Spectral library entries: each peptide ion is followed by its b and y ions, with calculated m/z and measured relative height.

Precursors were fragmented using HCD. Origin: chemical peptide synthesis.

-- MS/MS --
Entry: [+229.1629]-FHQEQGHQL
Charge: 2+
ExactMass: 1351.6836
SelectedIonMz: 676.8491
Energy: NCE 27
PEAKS
260.160;11% = y2
377.239;6% = b1
397.219;11% = y3
454.241;7% = y4
478.743;5% = b6^2
514.298;6% = b2
547.272;57% = b7^2
611.302;100% = b8^2
642.356;5% = b3
771.399;9% = b4
899.457;11% = b5
956.479;13% = b6
976.460;4% = y8
1093.538;17% = b7

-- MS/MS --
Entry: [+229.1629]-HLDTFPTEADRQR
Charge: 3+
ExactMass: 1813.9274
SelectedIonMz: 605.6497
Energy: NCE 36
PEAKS
175.119;80% = y1
184.118;3% = b1^2
230.143;100% = y3^2
287.656;4% = y4^2
298.174;37% = b3^2
303.178;19% = y2
323.175;27% = y5^2
348.698;28% = b4^2
367.229;45% = b1
422.232;5% = b5^2
438.220;3% = y7^2
459.279;23% = y3
480.313;18% = b2
486.746;48% = y8^2
560.281;15% = y9^2
574.306;7% = y4
595.340;97% = b3
610.805;93% = y10^2
645.343;29% = y5
668.318;18% = y11^2
696.388;58% = b4
724.860;31% = y12^2
756.886;8% = b11^2
820.915;26% = b12^2
843.456;44% = b5
875.433;8% = y7
972.486;22% = y8
1170.599;5% = b8
1356.663;12% = b10

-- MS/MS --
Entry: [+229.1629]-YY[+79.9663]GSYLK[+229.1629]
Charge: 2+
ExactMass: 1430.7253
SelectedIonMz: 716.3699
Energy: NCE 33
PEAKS
376.276;100% = y1
393.234;43% = b1
489.360;32% = y2
636.263;24% = b2
652.423;21% = y3
739.455;14% = y4
780.317;11% = b4
796.477;29% = y5
943.380;25% = b5
1039.506;39% = y6
1056.464;46% = b6

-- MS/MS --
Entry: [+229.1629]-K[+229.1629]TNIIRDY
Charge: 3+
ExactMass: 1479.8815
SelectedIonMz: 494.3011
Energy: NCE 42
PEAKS
182.081;10% = y1
294.218;7% = b1^2
297.108;6% = y2
344.742;9% = b2^2
401.763;100% = b3^2
453.209;7% = y3
458.305;52% = b4^2
514.847;20% = b5^2
566.293;9% = y4
679.377;4% = y5
793.420;4% = y6
802.519;3% = b3
894.468;8% = y7

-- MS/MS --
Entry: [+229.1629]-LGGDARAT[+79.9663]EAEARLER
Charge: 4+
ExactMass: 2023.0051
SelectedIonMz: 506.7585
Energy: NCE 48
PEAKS
175.119;86% = y1
282.159;2% = y7^3
287.177;5% = y4^2
304.162;17% = y2
322.696;97% = y5^2
343.254;23% = b1
387.217;2% = y6^2
400.235;20% = b6^2
400.276;12% = b2
417.246;42% = y3
422.735;25% = y7^2
435.753;3% = b7^2
457.297;21% = b3
487.257;8% = y8^2
572.324;100% = b4
626.300;2% = b10^2
643.361;9% = b5
925.454;3% = b15^2